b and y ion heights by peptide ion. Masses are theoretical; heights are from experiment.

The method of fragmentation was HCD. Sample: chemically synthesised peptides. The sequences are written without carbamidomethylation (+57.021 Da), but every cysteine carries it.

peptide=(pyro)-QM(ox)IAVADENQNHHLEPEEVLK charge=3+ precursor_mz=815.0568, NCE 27
```text
147.11; 30 y1
259.07; 210 b2
260.20; 40 y2
359.27; 20 y3
372.16; 520 b3
443.20; 680 b4
488.31; 20 y4
542.26; 120 b5
613.30; 20 b6
615.83; 10 y10^2
672.85; 10 y11^2
714.40; 110 y6
793.90; 60 y13^2
843.45; 40 y7
857.37; 10 b8
858.42; 110 y14^2
865.38; 10 b15^2
915.93; 270 y15^2
951.45; 1000 y16^2
956.53; 30 y8
1000.99; 380 y17^2
1036.51; 190 y18^2
1042.95; 10 b18^2
1092.49; 10 b19^2
1093.05; 50 y19^2
1230.65; 10 y10
```

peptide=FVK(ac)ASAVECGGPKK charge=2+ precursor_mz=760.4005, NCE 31
```text
247.14; 120 b2
372.26; 30 y3
417.25; 500 b3
429.28; 30 y4
486.30; 80 y5
488.29; 100 b4
637.33; 680 y12^2
646.33; 170 y6
686.87; 110 y13^2
775.38; 260 y7
874.45; 340 y8
945.48; 300 y9
1032.51; 1000 y10
1103.55; 910 y11
1273.66; 540 y12
```

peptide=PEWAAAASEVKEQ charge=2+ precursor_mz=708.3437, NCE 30
```text
147.08; 510 y1
227.10; 1000 b2
276.12; 100 y2
404.21; 560 y3
413.18; 510 b3
484.22; 510 b4
503.28; 250 y4
555.26; 310 b5
595.30; 40 y11^2
626.29; 330 b6
632.33; 90 y5
635.31; 100 b12^2
697.33; 170 b7
719.36; 320 y6
784.36; 60 b8
790.39; 480 y7
861.43; 470 y8
913.41; 80 b9
932.47; 530 y9
1003.51; 370 y10
1012.47; 90 b10
1189.58; 320 y11
1318.63; 60 y12
```

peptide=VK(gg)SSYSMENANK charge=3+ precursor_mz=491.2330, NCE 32
```text
147.11; 140 y1
261.16; 310 y2
332.19; 170 y3
342.21; 80 b2
383.69; 30 b6^2
446.24; 440 y4
516.28; 140 b4
575.28; 1000 y5
679.34; 260 b5
706.32; 490 y6
766.37; 310 b6
793.35; 340 y7
897.41; 50 b7
```

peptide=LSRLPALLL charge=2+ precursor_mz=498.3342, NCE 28
```text
132.10; 120 y1
245.19; 220 y2
319.70; 40 b6^2
357.22; 20 b3
376.24; 230 b7^2
432.79; 90 b8^2
470.31; 30 b4
638.40; 230 b6
751.48; 1000 b7
864.57; 220 b8
882.58; 10 y8
```

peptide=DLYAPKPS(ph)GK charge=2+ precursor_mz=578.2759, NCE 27
```text
147.11; 80 y1
204.13; 70 y2
229.12; 740 b2
382.69; 50 y7^2
392.18; 1000 b3
463.22; 300 b4
464.22; 280 y8^2
468.19; 140 y4
560.27; 10 b5
596.28; 20 y5
688.37; 10 b6
693.33; 960 y6
764.37; 400 y7
927.43; 280 y8
```

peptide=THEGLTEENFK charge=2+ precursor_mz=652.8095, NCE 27
```text
147.11; 70 y1
239.11; 1000 b2
294.18; 70 y2
368.16; 380 b3
408.22; 90 y3
425.18; 60 b4
506.22; 10 b9^2
537.27; 70 y4
538.26; 120 b5
579.76; 10 b10^2
602.29; 480 y10^2
639.31; 30 b6
666.31; 60 y5
767.36; 160 y6
768.35; 80 b7
880.44; 50 y7
897.39; 50 b8
937.46; 420 y8
1011.44; 70 b9
1066.51; 720 y9
1158.51; 50 b10
```

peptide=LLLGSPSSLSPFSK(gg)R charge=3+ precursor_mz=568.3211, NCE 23
```text
227.18; 370 b2
340.26; 50 b3
374.71; 200 y5^2
418.22; 70 y6^2
484.31; 20 b5
504.29; 20 y3
610.33; 200 y10^2
651.36; 20 y4
653.84; 70 y11^2
682.35; 300 y12^2
738.89; 1000 y13^2
748.41; 220 y5
755.43; 30 b8
795.44; 80 y14^2
835.44; 80 y6
868.51; 20 b9
948.53; 10 y7
955.55; 20 b10
```